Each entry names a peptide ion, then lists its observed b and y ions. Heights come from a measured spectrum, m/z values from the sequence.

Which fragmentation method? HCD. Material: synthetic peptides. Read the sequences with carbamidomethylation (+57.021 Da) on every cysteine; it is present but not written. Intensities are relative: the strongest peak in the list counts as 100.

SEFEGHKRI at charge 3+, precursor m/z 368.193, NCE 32
132.1019 2 y1
217.0819 26 b2
277.1821 27 y4^2
288.2030 15 y2
305.6928 44 y5^2
370.2141 18 y6^2
416.2980 45 y3
443.7483 41 y7^2
508.2696 4 y8^2
553.3569 19 y4
610.3784 100 y5
739.4210 44 y6

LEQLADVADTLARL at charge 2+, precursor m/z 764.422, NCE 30
243.1339 34 b2
288.2030 8 y2
359.2401 11 y3
371.1925 86 b3
472.3242 6 y4
484.2766 14 b4
555.3137 7 b5
573.3719 24 y5
643.3591 4 y12^2
670.3406 7 b6
688.3988 29 y6
698.8752 1 b13^2
759.4359 75 y7
769.4091 4 b7
858.5043 41 y8
973.5313 76 y9
1044.5684 100 y10
1157.6525 43 y11
1285.7111 14 y12
1396.7430 1 b13

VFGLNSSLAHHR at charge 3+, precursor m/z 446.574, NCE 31
175.1190 34 y1
225.1220 3 y3^2
247.1441 21 b2
260.6406 2 y4^2
304.1656 8 b3
312.1779 41 y2
317.1826 5 y5^2
360.6986 9 y6^2
404.2146 17 y7^2
449.2368 42 y3
461.2361 50 y8^2
517.7781 20 y9^2
520.2739 47 y4
546.2889 100 y10^2
619.8231 45 y11^2
633.3580 34 y5
720.3900 41 y6
807.4220 50 y7
921.4650 46 y8
1034.5490 2 y9

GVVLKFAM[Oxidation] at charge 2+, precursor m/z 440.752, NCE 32
157.0972 36 b2
166.0532 16 y1
237.0903 8 y2
256.1656 19 b3
362.7068 11 y6^2
384.1588 23 y3
412.2409 2 y7^2
512.2537 71 y4
625.3378 100 y5
644.4130 2 b6
715.4501 2 b7
724.4062 85 y6

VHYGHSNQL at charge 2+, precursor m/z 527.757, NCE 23
132.1019 1 y1
237.1346 55 b2
260.1605 9 y2
374.2034 4 y3
398.1803 7 b7^2
400.1979 9 b3
457.2194 1 b4
461.2354 3 y4
462.2096 100 b8^2
478.2227 44 y8^2
594.2783 9 b5
598.2944 3 y5
655.3158 9 y6
681.3104 5 b6
795.3533 14 b7
818.3792 66 y7
923.4119 4 b8
955.4380 2 y8

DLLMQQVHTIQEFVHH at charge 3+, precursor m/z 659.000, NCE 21
156.0768 13 y1
229.1183 48 b2
342.2024 39 b3
473.2428 4 b4
574.2858 9 y9^2
623.8200 9 y10^2
687.8493 13 y11^2
751.8786 48 y12^2
796.3737 9 y6
817.3988 100 y13^2
873.9409 83 y14^2
910.4616 4 b15^2

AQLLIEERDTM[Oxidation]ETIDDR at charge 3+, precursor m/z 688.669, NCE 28
175.1190 8 y1
200.1030 65 b2
290.1459 21 y2
313.1870 40 b3
405.1729 1 y3
426.2711 10 b4
518.2569 3 y4
539.3552 2 b5
619.3046 4 y5
634.2828 4 y10^2
698.8041 13 y11^2
748.3472 4 y6
763.3254 42 y12^2
819.8674 86 y13^2
876.4094 78 y14^2
932.9515 100 y15^2

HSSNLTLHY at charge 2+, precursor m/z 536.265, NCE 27
182.0812 4 y1
225.0982 44 b2
312.1302 2 b3
319.1401 88 y2
320.6561 3 b6^2
426.1732 3 b4
432.2242 20 y3
445.7276 100 b8^2
533.2719 9 y4
539.2573 11 b5
640.3049 18 b6
646.3559 3 y5
753.3890 91 b7
760.3988 5 y6
847.4308 36 y7
890.4479 3 b8
934.4629 54 y8

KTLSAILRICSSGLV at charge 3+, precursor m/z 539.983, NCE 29
118.0863 39 y1
230.1499 2 b2
231.1703 6 y2
442.2898 2 b8^2
498.8318 1 b9^2
501.3031 3 b5
578.8472 5 b10^2
614.3872 3 b6
622.3632 4 b11^2
638.3581 4 y12^2
665.8792 5 b12^2
694.3900 100 b13^2
694.9001 62 y13^2
750.9319 71 b14^2
1387.7726 1 b13

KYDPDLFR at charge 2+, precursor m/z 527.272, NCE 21
175.1190 5 y1
292.1656 18 b2
322.1874 1 y2
324.1792 1 y5^2
407.1925 64 b3
435.2714 21 y3
463.2243 1 y7^2
550.2984 1 y4
619.2722 14 b5
647.3511 100 y5
732.3563 2 b6
762.3781 44 y6
879.4247 2 b7
925.4414 67 y7